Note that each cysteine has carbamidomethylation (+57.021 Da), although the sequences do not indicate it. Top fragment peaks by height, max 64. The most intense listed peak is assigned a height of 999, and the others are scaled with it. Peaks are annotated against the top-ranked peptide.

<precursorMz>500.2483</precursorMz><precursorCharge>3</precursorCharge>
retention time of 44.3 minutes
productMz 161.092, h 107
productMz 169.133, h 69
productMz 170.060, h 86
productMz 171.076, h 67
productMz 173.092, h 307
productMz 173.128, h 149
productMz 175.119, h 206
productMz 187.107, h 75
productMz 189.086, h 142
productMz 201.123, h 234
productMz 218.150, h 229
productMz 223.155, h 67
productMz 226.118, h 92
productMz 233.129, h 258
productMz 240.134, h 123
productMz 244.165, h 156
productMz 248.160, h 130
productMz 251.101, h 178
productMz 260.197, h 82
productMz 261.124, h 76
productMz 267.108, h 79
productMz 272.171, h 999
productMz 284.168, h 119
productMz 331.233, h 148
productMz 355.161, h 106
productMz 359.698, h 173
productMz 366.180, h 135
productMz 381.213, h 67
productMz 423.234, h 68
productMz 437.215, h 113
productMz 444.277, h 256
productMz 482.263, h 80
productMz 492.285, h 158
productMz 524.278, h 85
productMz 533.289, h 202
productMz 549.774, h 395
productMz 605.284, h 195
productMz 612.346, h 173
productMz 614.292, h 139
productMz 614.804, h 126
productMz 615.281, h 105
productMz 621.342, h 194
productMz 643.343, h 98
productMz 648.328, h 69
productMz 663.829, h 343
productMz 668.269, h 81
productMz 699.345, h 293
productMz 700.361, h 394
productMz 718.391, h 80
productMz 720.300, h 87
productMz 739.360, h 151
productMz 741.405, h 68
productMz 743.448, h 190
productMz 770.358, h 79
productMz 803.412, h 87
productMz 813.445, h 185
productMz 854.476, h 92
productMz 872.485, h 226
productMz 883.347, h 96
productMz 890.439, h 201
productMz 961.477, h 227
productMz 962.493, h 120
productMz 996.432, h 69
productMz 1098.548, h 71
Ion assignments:
218.15  y2 +AK
331.23  y3 +L
803.41  y7
890.44  y8 +S
961.48  y9 +A
1098.55  y10 +H
549.77  y10++
614.29  y11++ +E
663.83  y12++ +V
699.35  y13++ +A
173.09  b2 +TA
201.12  y2-NH3
437.22  y8-NH3++
605.28  y11-H2O++
244.17  a3
Match: TAVEHASDEDILAK - 0.99
Modified residues: none; Error: -5.4 ppm; Cleavages seen: 9 of 13; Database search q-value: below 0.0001; Taxon: Cricetulus griseus; Order not fixed by the main ion series: D8-I11, A13-K14

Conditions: Organism: Cricetulus griseus. Recorded for this sample: strain: CHO-K1 (monoclonal antibody producing); material: cells; medium: SFM-II; treatment: 37 °C (no shift). The proteins underwent trypsin digestion. Instrument used: Orbitrap Eclipse. Fragmentation used: HCD.